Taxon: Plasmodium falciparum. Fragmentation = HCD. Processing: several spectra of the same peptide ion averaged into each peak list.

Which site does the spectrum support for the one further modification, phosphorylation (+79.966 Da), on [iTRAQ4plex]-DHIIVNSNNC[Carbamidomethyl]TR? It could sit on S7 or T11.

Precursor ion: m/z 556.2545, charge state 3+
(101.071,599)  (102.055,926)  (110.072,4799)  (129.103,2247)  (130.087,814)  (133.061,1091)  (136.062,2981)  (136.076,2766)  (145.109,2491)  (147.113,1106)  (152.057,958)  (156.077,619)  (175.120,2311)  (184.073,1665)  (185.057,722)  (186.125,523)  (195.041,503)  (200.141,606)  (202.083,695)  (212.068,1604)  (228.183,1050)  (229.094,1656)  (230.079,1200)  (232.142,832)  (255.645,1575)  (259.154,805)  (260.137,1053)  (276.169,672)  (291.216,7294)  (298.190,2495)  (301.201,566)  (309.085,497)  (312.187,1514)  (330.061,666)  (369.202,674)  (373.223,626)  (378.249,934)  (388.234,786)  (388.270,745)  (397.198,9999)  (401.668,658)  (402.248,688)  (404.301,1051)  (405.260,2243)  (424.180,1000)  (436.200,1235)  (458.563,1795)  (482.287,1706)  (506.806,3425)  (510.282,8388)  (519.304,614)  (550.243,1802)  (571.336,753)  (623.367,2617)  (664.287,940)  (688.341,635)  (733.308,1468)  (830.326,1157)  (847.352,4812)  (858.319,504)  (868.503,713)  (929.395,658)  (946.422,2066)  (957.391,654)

The modified residue is S7: [iTRAQ4plex]-DHIIVNS[Phospho]NNC[Carbamidomethyl]TR. Modification at S7 explains y2 at 276.169, y3 at 436.200 and y5 at 664.287; modification at T11 does not.

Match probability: 99%
What each peak is: 175.120: y1 | 276.169: y2 | 436.200: y3 | 550.243: y4 | 664.287: y5 | 260.137: b1 | 397.198: b2 | 510.282: b3 | 255.645: b3++ | 623.367: b4 | 312.187: b4++ | 733.308: y6-H3PO4 | 847.352: y7-H3PO4 | 424.180: y7-H3PO4++ | 946.422: y8-H3PO4 | 232.142: a1 | 369.202: a2 | 482.287: a3 | 229.094: int. NN | 110.072: immonium H | 145.109: whole tag